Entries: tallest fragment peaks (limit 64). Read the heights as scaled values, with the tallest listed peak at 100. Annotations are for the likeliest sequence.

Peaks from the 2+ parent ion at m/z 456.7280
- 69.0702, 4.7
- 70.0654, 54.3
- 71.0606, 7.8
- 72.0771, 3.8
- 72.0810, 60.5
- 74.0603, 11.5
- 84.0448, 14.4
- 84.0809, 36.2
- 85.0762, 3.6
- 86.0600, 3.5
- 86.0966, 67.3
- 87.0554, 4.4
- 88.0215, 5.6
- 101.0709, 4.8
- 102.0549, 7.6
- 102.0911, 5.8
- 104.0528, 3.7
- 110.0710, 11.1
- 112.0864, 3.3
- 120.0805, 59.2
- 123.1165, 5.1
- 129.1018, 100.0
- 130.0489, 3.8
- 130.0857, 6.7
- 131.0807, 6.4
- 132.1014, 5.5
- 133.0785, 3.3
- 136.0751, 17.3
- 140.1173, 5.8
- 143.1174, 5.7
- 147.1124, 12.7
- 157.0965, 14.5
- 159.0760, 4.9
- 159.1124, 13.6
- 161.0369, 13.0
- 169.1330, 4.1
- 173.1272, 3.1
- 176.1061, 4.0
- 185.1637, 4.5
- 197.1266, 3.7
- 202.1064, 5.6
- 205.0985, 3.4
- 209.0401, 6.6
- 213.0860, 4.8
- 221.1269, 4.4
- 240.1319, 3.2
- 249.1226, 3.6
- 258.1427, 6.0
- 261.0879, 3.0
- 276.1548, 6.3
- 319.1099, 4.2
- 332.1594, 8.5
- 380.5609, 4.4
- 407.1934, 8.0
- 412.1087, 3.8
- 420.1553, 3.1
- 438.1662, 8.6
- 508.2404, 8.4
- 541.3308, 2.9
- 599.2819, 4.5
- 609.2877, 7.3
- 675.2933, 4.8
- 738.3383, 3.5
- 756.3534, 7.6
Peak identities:
147.1124	y1
276.1548	y2
407.1934	y3
508.2404	y4
609.2877	y5
756.3534	y6
157.0965	b2
130.0857	y1-NH3
258.1427	y2-H2O
738.3383	y6-H2O
129.1018	a2
221.1269	internal-FT-CO
249.1226	internal-FT
261.0879	internal-ME
72.0810	imm. V
74.0603	imm. T
84.0448	imm. E-H2O
84.0809	imm. K-NH3
102.0549	imm. E
104.0528	imm. M
120.0805	imm. F
Peptide call: GVFTTMEK (prob. 0.95)
Precursor mass error: -0.9 ppm
Explained intensity: 52%
Backbone bonds with an ion: 6 of 7
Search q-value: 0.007
Source protein: Glyceraldehyde-3-phosphate dehydrogenase (GAPDH, P04406)
Location: 100-107
Measured neutral mass: 911.441 Da
Order not shown by the fragments: G1-V2

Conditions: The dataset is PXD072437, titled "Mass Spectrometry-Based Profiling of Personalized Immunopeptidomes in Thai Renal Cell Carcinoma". The sample originates from Homo sapiens. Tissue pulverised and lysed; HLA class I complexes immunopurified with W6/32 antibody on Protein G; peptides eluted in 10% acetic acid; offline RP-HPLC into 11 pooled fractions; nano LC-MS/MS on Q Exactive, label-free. Sample details: material: kidney tumour tissue; clinical group: renal cell carcinoma; extract: HLA class I immunopeptides (W6/32 immunoprecipitation); fraction: 2. Protease: none. The mass spectrometer used for acquisition was Q Exactive HF.